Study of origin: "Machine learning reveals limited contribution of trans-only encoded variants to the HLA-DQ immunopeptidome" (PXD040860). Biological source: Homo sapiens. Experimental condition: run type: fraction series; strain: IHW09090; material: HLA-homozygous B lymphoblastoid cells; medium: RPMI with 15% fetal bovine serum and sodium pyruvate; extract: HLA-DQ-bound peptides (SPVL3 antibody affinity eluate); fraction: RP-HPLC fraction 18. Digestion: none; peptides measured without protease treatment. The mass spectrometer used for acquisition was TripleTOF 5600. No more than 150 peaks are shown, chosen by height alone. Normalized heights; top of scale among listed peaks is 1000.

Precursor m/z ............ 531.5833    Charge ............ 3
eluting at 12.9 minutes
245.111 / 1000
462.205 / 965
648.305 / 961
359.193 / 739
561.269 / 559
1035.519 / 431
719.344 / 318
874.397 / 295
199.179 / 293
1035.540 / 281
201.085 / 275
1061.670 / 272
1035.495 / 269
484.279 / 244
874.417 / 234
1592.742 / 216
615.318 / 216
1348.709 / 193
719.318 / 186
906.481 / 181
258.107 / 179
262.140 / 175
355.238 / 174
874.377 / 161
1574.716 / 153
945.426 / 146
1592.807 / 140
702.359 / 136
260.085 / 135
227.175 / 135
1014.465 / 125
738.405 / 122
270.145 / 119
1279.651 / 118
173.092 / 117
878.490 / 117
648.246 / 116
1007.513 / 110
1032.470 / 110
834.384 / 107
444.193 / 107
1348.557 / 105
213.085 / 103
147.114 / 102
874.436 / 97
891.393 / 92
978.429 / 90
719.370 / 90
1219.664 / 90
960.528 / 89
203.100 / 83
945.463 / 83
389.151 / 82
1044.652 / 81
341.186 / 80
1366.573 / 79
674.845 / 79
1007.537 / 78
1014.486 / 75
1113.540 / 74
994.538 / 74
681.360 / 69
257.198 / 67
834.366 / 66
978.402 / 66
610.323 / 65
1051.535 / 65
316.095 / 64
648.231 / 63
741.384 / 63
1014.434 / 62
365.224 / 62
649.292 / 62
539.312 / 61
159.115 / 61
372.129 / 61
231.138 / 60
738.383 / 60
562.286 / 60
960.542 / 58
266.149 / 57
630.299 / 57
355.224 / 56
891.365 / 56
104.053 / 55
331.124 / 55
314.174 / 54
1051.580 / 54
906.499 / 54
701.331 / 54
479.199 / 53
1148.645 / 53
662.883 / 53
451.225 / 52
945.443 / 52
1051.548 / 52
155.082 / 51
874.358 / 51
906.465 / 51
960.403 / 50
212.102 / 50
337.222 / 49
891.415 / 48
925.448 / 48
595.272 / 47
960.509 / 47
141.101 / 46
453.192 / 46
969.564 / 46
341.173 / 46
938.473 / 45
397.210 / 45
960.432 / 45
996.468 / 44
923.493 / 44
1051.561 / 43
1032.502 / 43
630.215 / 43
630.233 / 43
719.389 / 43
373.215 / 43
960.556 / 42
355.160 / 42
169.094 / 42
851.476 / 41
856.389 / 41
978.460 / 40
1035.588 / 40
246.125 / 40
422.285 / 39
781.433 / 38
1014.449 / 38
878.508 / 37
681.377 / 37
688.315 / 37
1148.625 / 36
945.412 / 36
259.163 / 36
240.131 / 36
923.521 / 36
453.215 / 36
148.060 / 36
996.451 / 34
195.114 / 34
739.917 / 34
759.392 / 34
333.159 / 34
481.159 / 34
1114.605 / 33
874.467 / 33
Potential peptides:
1. LIQEMSGDASVCPDK (0.99)
Modified residues: none
Theoretical neutral mass: 1591.7222 Da
Mass error: +3.7 ppm
Intensity explained: 48%
Protein match: Semaphorin-4D (SEMA4D, Q92854)
Residues: 542-556
Protein's organism: Homo sapiens
Peak assignments: 104.053 -> imm(M) | 147.114 -> y1+ | 199.179 -> a2+ | 227.175 -> b2+ | 245.111 -> y2-NH3+ | 262.140 -> y2+ | 316.095 -> internal CPD | 331.124 -> internal SGDA | 337.222 -> b3-H2O+ | 341.186 -> y3-H2O+ | 355.238 -> b3+ | 359.193 -> y3+ | 389.151 -> internal QEM | 444.193 -> y4-H2O+ | 462.205 -> y4+ | 484.279 -> b4+ | 561.269 -> y5+ | 615.318 -> b5+ | 630.299 -> y6-H2O+ | 648.305 -> y6+ | 701.331 -> y7-H2O+ | 702.359 -> b6+ | 719.344 -> y7+ | 834.366 -> y8+ | 856.389 -> b8-H2O+ | 874.358 -> y9-NH3+ | 874.397 -> b8+ | 891.393 -> y9+ | 945.443 -> b9+ | 960.403 -> y10-H2O+ | 978.429 -> y10+ | 1014.465 -> b10-H2O+ | 1032.470 -> b10+ | 1113.540 -> b11-H2O+ | 1348.557 -> y13-H2O+ | 1366.573 -> y13+ | 1592.742 -> prec+